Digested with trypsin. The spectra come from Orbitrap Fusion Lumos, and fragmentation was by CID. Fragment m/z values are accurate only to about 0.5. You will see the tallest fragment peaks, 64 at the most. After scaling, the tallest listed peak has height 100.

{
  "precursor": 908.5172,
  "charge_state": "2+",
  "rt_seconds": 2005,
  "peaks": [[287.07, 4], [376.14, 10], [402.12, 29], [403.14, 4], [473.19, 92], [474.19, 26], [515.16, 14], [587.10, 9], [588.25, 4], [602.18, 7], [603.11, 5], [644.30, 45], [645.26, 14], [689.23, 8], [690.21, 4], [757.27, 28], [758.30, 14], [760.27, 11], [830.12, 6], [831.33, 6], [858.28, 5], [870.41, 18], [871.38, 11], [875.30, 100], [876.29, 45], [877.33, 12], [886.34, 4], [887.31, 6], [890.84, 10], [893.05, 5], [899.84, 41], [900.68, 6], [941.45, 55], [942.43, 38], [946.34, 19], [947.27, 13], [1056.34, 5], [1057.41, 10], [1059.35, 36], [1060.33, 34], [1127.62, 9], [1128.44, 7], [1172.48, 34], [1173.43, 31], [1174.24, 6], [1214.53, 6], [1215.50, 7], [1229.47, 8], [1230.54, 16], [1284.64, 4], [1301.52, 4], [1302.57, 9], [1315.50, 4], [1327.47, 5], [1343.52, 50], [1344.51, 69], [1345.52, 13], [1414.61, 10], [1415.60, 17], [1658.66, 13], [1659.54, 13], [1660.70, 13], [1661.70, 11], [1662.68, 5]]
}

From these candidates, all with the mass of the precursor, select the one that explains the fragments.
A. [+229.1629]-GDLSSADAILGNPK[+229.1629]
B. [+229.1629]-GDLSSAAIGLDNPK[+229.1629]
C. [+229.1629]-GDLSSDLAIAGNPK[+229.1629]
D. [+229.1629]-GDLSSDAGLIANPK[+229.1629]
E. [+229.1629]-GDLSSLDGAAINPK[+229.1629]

Final answer: A, [+229.1629]-GDLSSADAILGNPK[+229.1629]. How many b and y ions match? 24 for A, 17 for B, 17 for C, 16 for D and 15 for E.

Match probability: 99%
Ion assignments:
  287.07 b1+
  376.14 y1+
  402.12 b2+
  403.14 b2+ isotope
  473.19 y2+
  474.19 y2+ isotope
  515.16 b3+
  587.10 y3+
  588.25 y3+ isotope
  602.18 b4+
  644.30 y4+
  645.26 y4+ isotope
  689.23 b5+
  690.21 b5+ isotope
  757.27 y5+
  758.30 y5+ isotope
  760.27 b6+
  858.28 b7-NH3+
  870.41 y6+
  871.38 y6+ isotope
  875.30 b7+
  876.29 b7+ isotope
  899.84 precursor-H2O++
  941.45 y7+
  942.43 y7+ isotope
  946.34 b8+
  947.27 b8+ isotope
  1056.34 y8+
  1059.35 b9+
  1127.62 y9+
  1128.44 y9+ isotope
  1172.48 b10+
  1173.43 b10+ isotope
  1214.53 y10+
  1229.47 b11+
  1284.64 y11-NH3+
  1301.52 y11+
  1315.50 a12+
  1343.52 b12+
  1414.61 y12+